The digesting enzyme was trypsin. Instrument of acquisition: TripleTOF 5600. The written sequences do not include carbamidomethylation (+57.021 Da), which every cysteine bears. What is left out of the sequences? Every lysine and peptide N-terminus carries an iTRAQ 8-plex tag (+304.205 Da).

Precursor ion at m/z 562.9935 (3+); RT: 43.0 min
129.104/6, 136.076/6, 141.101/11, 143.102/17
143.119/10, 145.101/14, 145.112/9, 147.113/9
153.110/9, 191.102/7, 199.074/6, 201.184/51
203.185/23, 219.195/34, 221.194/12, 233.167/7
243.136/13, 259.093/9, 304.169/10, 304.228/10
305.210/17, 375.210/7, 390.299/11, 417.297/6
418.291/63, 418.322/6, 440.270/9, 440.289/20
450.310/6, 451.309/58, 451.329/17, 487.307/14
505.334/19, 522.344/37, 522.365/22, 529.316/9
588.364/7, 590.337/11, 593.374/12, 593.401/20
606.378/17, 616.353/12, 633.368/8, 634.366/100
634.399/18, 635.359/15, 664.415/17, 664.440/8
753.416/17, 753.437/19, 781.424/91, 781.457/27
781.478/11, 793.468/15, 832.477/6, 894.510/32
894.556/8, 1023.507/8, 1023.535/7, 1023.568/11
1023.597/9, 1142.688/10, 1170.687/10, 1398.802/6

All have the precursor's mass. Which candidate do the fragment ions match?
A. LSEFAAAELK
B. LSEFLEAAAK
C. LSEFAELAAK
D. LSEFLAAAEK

B
Matched b and y fragment ions: 5 for A, 11 for B, 7 for C and 7 for D.

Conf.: 99%
Peak annotations: b3 634.366 | b4 781.424 | b1 418.291 | b5 894.510 | y2 522.365 | y3 593.401 | b2 505.334 | a3 606.378 | y9 2+ 635.359 | y5 793.468 | b3-H2O 616.353 | a1 390.299 | b6 1023.568 | y4 664.440